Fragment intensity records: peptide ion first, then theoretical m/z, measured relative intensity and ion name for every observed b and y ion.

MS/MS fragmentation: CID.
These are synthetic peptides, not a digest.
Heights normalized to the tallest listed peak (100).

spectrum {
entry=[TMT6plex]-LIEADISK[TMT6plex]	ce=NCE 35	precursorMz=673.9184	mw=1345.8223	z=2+
343.254|49 b1
346.213|3 y4++
376.276|49 y1
456.338|31 b2
463.308|26 y2
576.392|100 y3
585.381|49 b3
656.418|23 b4
691.419|21 y4
762.456|46 y5
771.445|90 b5
884.529|15 b6
891.498|38 y6
971.561|21 b7
1004.583|54 y7
}

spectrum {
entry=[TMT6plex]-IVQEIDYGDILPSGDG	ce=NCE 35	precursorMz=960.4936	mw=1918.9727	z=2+
335.120|1 y4
432.173|66 y5
442.323|1 b2
545.257|42 y6
658.341|2 y7
699.424|2 b4
773.368|2 y8
812.508|11 b5
830.389|10 y9
927.535|7 b6
993.452|4 y10
1090.598|13 b7
1108.479|8 y11
1147.620|3 b8
1262.647|5 b9
1375.731|52 b10
1488.815|100 b11
1577.733|1 y15
}

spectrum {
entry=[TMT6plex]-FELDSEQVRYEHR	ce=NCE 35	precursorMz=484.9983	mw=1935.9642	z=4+
175.119|2 y1
254.133|1 y5+++
287.156|2 y6+++
312.178|5 y2
329.842|3 y7+++
377.239|9 b1
380.696|8 y5++
401.867|45 y9+++
430.230|24 y6++
440.209|29 y10+++
441.220|7 y3
477.904|8 y11+++
494.260|51 y7++
506.281|73 b2
520.918|1 y12+++
558.781|59 y8++
588.291|8 b12+++
602.297|100 y9++
604.284|4 y4
619.365|25 b3
659.810|89 y10++
667.351|1 b9++
716.352|8 y11++
734.392|17 b4
813.404|2 b11++
821.424|2 b5
}

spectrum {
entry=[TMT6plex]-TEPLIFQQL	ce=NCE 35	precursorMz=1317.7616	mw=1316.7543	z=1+
460.260|27 b2
535.287|1 y4
557.313|7 b3
670.397|54 b4
783.481|100 b5
858.508|25 y7
930.550|64 b6
987.551|3 y8
1058.608|70 b7
1186.667|73 b8
}

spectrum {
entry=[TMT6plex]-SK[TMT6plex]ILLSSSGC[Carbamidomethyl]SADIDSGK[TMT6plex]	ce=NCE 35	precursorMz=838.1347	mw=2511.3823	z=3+
317.202|1 b1
374.724|1 y5++
376.276|19 y1
394.276|7 b3++
432.237|1 y6++
433.297|13 y2
450.818|12 b4++
507.360|19 b5++
520.329|50 y3
550.876|21 b6++
591.287|4 y9++
594.392|6 b7++
619.798|3 y10++
635.356|54 y4
637.908|20 b8++
663.314|3 y11++
666.419|8 b9++
674.460|5 b2
746.434|23 b10++
748.440|38 y5
787.544|6 b3
789.950|35 b11++
806.888|54 y14++
825.468|24 b12++
863.467|35 y6
882.982|100 b13++
900.628|7 b4
934.504|20 y7
939.524|39 b14++
997.037|54 b15++
1013.712|10 b5
1021.536|19 y8
1040.553|10 b16++
1069.064|5 b17++
1098.601|4 y17++
1100.744|4 b6
1181.567|4 y9
1187.776|5 b7
1238.588|10 y10
1274.808|3 b8
1325.620|3 y11
1331.830|5 b9
1412.652|3 y12
1491.860|2 b10
1499.685|5 y13
1612.769|2 y14
1649.930|1 b12
}

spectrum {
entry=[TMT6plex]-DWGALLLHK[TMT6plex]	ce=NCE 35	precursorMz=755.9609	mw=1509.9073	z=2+
345.197|41 b1
376.276|72 y1
490.826|3 y7++
513.335|100 y2
531.276|20 b2
568.327|3 b8++
583.866|17 y8++
588.298|22 b3
626.419|72 y3
659.335|55 b4
739.503|48 y4
772.419|65 b5
852.587|28 y5
885.503|95 b6
923.624|15 y6
980.645|38 y7
998.587|81 b7
1135.646|28 b8
1166.725|43 y8
}

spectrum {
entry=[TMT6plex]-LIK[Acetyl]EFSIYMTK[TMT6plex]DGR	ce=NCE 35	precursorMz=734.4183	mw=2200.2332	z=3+
232.140|10 y2
343.254|5 b1
378.247|1 b4++
456.338|4 b2
468.760|1 y6++
495.297|2 b6++
550.292|3 y7++
606.834|2 y8++
626.444|7 b3
633.371|1 b8++
650.350|2 y9++
698.891|2 b9++
704.425|3 y4
723.884|7 y10++
755.486|13 b4
788.406|4 y11++
805.473|3 y5
873.458|9 y12++
902.555|3 b5
928.044|3 b11++
930.000|14 y13++
936.513|5 y6
985.557|100 b12++
989.587|4 b6
1014.068|9 b13++
1099.577|4 y7
1102.671|2 b7
1212.661|1 y8
1265.734|1 b8
1299.693|1 y9
}

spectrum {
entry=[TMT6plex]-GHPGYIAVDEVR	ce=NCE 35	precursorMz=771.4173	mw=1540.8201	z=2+
274.187|23 y2
287.192|13 b1
403.230|26 y3
424.251|44 b2
427.740|7 b6++
463.258|9 b7++
512.792|4 b8++
518.257|4 y4
521.303|1 b3
559.796|1 y10++
570.306|10 b9++
578.325|3 b4
617.325|3 y5
628.325|2 y11++
634.827|11 b10++
684.361|2 b11++
688.362|9 y6
741.388|15 b5
801.446|6 y7
854.472|11 b6
925.509|8 b7
964.510|6 y8
1021.531|10 y9
1024.578|8 b8
1118.584|100 y10
1139.605|42 b9
1255.643|6 y11
1268.647|23 b10
1367.716|8 b11
}